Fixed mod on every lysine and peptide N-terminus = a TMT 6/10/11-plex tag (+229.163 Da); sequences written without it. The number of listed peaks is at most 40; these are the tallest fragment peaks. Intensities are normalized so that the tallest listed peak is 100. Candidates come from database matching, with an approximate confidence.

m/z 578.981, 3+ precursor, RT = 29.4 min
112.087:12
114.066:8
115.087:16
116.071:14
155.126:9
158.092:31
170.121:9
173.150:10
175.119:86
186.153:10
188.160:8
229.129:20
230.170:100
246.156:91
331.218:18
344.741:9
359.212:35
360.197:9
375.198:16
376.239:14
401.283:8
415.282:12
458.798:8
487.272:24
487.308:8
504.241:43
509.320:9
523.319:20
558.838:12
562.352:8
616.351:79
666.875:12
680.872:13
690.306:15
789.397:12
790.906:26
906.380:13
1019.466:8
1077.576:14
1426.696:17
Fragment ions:
y1: 175.12
y2: 246.16
y3: 375.20
y4: 504.24
y6: 690.31
y8: 906.38
y9: 1019.47
b1: 359.21
b3^2+: 415.28
b4^2+: 458.80
b5^2+: 523.32
b6^2+: 558.84
b7^2+: 616.35
b8^2+: 680.87
y1-17: 158.09
y2-17: 229.13
a1: 331.22
imm. R-17: 112.09
intact tag: 230.17
Assignment: EKLSEADEEAR
Confidence: confident, 99%
Other possibilities: none in contention
PTMs: only the fixed ones; Elemental formula: C67[13C]8H125N17[15N]2O27; Matched intensity: 71%; Bonds covered: 10 of 10; Protein's organism: Pisum sativum; Stretches of unproven order: none

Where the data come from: The sample under study is from Lathyrus oleraceus subsp. oleraceus. The sample: material: seed protein isolate. The peptides result from digestion with trypsin. The spectra come from Q Exactive, and fragmentation was by HCD.